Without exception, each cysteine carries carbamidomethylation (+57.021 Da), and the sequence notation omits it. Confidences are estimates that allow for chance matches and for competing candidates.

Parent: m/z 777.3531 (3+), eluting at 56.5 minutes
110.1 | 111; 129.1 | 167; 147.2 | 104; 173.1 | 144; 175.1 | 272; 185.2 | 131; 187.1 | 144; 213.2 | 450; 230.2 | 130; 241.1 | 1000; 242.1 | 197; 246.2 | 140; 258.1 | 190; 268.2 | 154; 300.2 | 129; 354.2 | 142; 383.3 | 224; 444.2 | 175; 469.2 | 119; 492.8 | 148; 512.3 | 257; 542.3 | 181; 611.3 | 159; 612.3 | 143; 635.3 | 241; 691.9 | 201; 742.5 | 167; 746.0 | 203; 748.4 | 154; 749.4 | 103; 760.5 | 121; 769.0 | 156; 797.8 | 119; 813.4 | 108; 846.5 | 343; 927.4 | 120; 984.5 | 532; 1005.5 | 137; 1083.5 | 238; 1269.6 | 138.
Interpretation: [Delta:H(2)C(2)]-VDLDGNPCGELEEQHVEHAR, fairly high, 90%
Modified residues: an acetaldehyde adduct on the N-terminus
Monoisotopic mass: 2329.0393 Da
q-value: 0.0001
Residues whose order the peaks leave open: V1-D2, G5-P7, C8-E10, L11-E12, E13-Q14
Ions assigned: 110.1 Imm-H | 175.1 y1 | 213.2 a2 | 241.1 b2 | 246.2 y2 | 354.2 b3 | 383.3 y3 | 469.2 b4 | 512.3 y4 | 542.3 b10^2 | 611.3 y5 | 748.4 y6 | 797.8 y13^2 | 1005.5 y8 | 1083.5 b10

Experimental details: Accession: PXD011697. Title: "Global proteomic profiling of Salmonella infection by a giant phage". The proteins underwent trypsin digestion. The instrument was Orbitrap Fusion Lumos. Expect fragment mass errors of up to 0.5 m/z.